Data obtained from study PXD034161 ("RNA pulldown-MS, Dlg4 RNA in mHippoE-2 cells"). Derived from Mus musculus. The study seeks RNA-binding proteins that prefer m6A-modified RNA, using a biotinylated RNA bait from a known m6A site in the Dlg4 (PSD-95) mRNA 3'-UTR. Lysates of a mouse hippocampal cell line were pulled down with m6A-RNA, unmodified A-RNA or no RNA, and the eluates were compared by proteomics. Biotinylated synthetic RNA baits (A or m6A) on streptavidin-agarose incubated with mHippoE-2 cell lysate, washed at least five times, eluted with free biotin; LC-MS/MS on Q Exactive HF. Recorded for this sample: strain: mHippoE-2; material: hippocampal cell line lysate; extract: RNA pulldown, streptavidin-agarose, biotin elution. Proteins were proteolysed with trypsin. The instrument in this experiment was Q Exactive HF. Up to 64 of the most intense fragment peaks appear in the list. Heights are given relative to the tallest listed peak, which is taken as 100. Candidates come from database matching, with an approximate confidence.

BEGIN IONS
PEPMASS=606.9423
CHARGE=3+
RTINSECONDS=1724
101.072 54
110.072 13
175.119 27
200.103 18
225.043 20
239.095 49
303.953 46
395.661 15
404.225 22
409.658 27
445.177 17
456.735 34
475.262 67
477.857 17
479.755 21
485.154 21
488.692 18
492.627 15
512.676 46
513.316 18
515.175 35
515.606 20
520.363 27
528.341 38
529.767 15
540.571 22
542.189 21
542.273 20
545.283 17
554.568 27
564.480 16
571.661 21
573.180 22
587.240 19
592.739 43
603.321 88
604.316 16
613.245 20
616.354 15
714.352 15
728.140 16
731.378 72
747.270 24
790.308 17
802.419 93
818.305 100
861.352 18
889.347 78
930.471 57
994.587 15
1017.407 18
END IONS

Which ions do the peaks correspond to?
818.305 = b7, 802.419 = y7, 603.321 = y5, 889.347 = b8, 731.378 = y6, 475.262 = y4, 930.471 = y8, 101.072 = imm. Q, 456.735 = y8-H2O^2+, 409.658 = b7^2+, 175.119 = y1, 747.270 = b6, 404.225 = y3, 587.240 = b5, 861.352 = a8, 200.103 = AQ internal, 1017.407 = b9, 445.177 = b8^2+, 714.352 = y6-NH3

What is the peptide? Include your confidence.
{"ERGEDC(cam)AAQAQQATQR": 0.99}